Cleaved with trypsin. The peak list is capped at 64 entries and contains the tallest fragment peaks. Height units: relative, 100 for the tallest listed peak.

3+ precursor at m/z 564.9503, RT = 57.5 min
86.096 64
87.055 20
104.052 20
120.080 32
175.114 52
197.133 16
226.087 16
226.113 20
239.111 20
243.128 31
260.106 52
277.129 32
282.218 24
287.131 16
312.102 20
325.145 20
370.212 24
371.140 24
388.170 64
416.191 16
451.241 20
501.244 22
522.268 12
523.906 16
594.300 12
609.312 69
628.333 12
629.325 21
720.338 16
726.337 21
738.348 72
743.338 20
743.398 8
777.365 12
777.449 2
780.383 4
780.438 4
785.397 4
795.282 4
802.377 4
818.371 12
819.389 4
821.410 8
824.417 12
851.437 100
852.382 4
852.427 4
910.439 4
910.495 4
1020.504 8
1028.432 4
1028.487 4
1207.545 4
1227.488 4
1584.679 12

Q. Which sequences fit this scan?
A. {"MQQLQNVIESAFER": "99%"}

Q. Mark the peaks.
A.
  86.096 immonium L/I
  87.055 immonium N
  104.052 immonium M
  120.080 immonium F
  175.114 y(1)
  226.113 y(3)^2+
  260.106 b(2)
  287.131 y(2)-17
  370.212 int. QQL
  371.140 b(3)-17
  388.170 b(3)
  451.241 y(3)
  501.244 b(4)
  522.268 y(4)
  609.312 y(5)
  629.325 b(5)
  720.338 y(6)-18
  726.337 b(6)-17
  738.348 y(6)
  743.338 b(6)
  824.417 b(7)-18
  851.437 y(7)
  852.427 y(7) isotope

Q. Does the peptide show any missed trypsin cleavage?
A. There are none.

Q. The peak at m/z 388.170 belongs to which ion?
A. The peak at m/z 388.170 comes from b(3), that is, the first 3 residues (MQQ), charge 1+.

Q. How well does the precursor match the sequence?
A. Referenced to the computed m/z of 564.9506, the error is -0.6 ppm.

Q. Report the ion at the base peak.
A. The peak at m/z 851.437 comes from y(7), that is, the last 7 residues (IESAFER), charge 1+.